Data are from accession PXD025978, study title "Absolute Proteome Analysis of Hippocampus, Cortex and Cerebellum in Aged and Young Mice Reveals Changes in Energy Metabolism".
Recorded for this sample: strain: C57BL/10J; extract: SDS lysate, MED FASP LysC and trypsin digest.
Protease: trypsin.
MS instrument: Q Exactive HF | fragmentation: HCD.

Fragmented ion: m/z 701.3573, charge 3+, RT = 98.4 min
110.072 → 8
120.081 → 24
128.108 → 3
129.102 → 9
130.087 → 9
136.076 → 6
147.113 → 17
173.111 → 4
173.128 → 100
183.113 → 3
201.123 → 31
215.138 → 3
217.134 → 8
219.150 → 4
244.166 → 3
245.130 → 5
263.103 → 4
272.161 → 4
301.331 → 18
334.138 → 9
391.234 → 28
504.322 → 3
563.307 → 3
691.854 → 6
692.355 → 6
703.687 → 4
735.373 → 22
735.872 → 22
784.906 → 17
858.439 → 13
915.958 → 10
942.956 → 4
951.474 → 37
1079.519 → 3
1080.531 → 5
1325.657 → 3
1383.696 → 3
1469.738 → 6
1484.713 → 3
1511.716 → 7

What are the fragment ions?
147.113 is y1, 391.234 is y3, 504.322 is y4, 563.307 is y9++, 691.854 is y12++, 1469.738 is y13, 735.373 is y13++, 784.906 is y14++, 858.439 is y15++, 915.958 is y16++, 951.474 is y17++, 201.123 is b2, 272.161 is b3, 1484.713 is b14, 129.102 is y1-H2O, 130.087 is y1-NH3, 942.956 is y17-NH3++, 183.113 is b2-H2O, 173.128 is a2, 244.166 is a3, 217.134 is internal PF-CO, 245.130 is internal PF, 263.103 is internal DF, 334.138 is internal ADF, 120.081 is imm. F, 136.076 is imm. Y, 692.355 is y12++ isotope, 735.872 is y13++ isotope

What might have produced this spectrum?
SIADFVSGAESRTYNLPFK [very high]

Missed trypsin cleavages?
1 missed, following R12.

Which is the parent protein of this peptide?
Noelin-3 (Olfm3, P63056), residues 271 to 289.

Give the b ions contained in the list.
b2, b3 and b14.

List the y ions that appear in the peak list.
y1, y3, y4, y9, y12, y13, y14, y15, y16 and y17.